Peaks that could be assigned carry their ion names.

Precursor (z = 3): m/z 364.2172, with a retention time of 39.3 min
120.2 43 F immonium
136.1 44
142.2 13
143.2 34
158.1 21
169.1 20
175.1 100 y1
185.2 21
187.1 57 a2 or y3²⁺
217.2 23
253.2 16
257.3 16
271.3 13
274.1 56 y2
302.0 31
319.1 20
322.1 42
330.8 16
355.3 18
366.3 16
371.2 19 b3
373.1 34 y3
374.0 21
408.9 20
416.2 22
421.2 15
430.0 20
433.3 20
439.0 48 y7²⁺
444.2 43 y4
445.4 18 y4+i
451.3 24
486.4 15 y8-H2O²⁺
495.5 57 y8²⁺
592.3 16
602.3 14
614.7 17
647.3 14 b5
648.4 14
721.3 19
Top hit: TLRFEAVVR
Estimated confidence: firm, 99%
Modified residues: none
Formula: C49H83N15O13
Error: +0.3 ppm
Explained intensity: 46%
Bond coverage: 7 of 8
Measured neutral mass: 1089.630 Da

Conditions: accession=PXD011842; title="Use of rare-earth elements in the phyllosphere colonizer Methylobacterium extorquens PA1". The specimen is from Methylorubrum extorquens PA1. Conditions of this sample: strain: PA1; material: bacterial cells. The digestion used trypsin. The spectra come from Orbitrap Fusion, and fragmentation was by HCD. Fragments were measured at unit resolution, so match them within 0.5 m/z.